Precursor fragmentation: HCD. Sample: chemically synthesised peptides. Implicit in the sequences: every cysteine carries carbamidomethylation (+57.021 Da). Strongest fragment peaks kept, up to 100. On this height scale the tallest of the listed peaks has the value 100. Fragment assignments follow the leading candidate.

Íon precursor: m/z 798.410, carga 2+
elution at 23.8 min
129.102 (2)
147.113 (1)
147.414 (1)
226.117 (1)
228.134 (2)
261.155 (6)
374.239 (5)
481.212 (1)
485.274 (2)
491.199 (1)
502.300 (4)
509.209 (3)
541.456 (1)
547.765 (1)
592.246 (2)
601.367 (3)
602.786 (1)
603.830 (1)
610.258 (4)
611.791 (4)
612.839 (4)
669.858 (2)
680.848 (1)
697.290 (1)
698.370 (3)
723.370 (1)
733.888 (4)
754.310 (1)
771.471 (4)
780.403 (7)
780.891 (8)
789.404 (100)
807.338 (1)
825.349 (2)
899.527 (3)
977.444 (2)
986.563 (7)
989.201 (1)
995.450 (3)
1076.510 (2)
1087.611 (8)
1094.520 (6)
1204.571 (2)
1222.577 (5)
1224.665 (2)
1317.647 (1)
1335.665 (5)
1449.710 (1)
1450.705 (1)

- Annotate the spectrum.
  * 147.113 = y1+
* 261.155 = y2+
* 374.239 = y3+
* 502.300 = y4+
* 601.367 = y5+
* 771.471 = y7+
* 899.527 = y9+
* 986.563 = y10+
* 1087.611 = y11+
* 1224.665 = y12+
* 612.839 = y12++
* 669.858 = y13++
* 698.370 = y14++
* 733.888 = y15++
* 509.209 = b5+
* 610.258 = b6+
* 697.290 = b7+
* 754.310 = b8+
* 825.349 = b9+
* 995.450 = b11+
* 1094.520 = b12+
* 547.765 = b12++
* 1222.577 = b13+
* 611.791 = b13++
* 1335.665 = b14+
* 1449.710 = b15+
* 129.102 = y1-H2O+
* 485.274 = y4-NH3+
* 603.830 = y12-H2O++
* 491.199 = b5-H2O+
* 592.246 = b6-H2O+
* 807.338 = b9-H2O+
* 977.444 = b11-H2O+
* 1076.510 = b12-H2O+
* 1204.571 = b13-H2O+
* 602.786 = b13-H2O++
* 1317.647 = b14-H2O+
* 481.212 = a5+
* 789.404 = p-H2O++
* 228.134 = internal-VQ
* 1450.705 = b15+ 13C

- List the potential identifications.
  EAGNHTSGAGLVQINK
ID confidence: firm, 99%

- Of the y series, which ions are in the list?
  y1, y2, y3, y4, y5, y7, y9, y10, y11, y12, y13, y14 and y15.

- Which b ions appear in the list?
  b5, b6, b7, b8, b9, b11, b12, b13, b14 and b15.